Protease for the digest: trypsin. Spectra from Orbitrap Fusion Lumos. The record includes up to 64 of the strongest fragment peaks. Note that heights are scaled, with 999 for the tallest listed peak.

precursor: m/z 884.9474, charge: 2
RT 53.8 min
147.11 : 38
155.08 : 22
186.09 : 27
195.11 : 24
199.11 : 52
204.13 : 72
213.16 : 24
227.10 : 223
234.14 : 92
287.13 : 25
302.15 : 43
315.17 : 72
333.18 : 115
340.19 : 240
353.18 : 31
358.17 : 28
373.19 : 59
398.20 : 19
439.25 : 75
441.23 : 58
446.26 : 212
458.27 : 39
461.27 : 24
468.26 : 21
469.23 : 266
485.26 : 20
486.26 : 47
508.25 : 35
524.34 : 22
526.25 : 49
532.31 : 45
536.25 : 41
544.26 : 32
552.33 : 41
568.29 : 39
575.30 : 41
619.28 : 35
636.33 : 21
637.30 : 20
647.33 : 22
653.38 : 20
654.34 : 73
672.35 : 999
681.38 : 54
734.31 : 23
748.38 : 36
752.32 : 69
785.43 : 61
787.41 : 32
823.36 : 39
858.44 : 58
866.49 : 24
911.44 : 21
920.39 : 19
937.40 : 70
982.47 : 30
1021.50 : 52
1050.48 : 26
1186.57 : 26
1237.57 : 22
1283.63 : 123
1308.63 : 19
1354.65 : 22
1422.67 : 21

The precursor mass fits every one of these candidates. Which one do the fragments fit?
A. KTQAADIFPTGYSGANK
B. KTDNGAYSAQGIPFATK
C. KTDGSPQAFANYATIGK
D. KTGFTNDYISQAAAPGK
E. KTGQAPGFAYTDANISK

Answer: E
Matched b and y ions stand at 2 for A, 1 for B, 2 for C, 2 for D and 19 for E.

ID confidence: 99%
Interpreted peaks: 147.11 -> y1 | 234.14 -> y2 | 398.20 -> b4-NH3 | 458.27 -> a5 | 461.27 -> y4 | 468.26 -> b5-H2O | 486.26 -> b5 | 532.31 -> y5 | 619.28 -> b12²⁺ | 647.33 -> y6 | 748.38 -> y7 | 787.41 -> b8 | 858.44 -> b9 | 911.44 -> y8 | 982.47 -> y9 | 1021.50 -> b10 | 1186.57 -> y11 | 1237.57 -> b12 | 1283.63 -> y12 | 1308.63 -> b13 | 1354.65 -> y13 | 1422.67 -> b14